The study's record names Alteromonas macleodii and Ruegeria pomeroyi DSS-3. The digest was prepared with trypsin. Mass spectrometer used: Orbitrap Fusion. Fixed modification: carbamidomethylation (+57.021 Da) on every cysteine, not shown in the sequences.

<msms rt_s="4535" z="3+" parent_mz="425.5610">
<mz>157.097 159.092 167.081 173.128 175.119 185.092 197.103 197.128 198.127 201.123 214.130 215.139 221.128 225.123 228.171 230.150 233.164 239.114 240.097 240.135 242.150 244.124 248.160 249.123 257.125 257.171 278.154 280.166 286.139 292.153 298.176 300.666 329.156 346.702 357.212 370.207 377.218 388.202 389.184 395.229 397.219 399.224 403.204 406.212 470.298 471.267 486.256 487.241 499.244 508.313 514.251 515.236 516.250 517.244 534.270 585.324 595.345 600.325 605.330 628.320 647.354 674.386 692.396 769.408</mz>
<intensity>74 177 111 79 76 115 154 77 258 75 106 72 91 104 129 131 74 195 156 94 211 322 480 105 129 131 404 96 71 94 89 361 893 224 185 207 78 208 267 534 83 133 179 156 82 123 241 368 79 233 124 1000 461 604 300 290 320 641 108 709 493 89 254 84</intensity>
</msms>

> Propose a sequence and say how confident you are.
GRDWIIQQMK [near certain, 99%]

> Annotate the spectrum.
{"immonium W": 159.09, "b2-NH3": 197.10, "b2": 214.13, "int. IQ": 242.15, "int. QQ": 257.13, "y2": 278.15, "b3": 329.16, "int. IQQ": 370.21, "y3-H2O": 388.20, "y3-NH3": 389.18, "y3": 406.21, "a4": 487.24, "b4": 515.24, "y4-NH3": 517.24, "y4": 534.27, "y9-H2O²⁺": 600.33, "b5": 628.32, "y5": 647.35}
Looks chimeric with: VKELDPSIFTK/3 at m/z 426.24, with b2 228.17, y2 248.16, b3 357.21, y3 395.23, b4 470.30, y4 508.31, b5 585.32, y5 595.35, y6 692.40, b7 769.41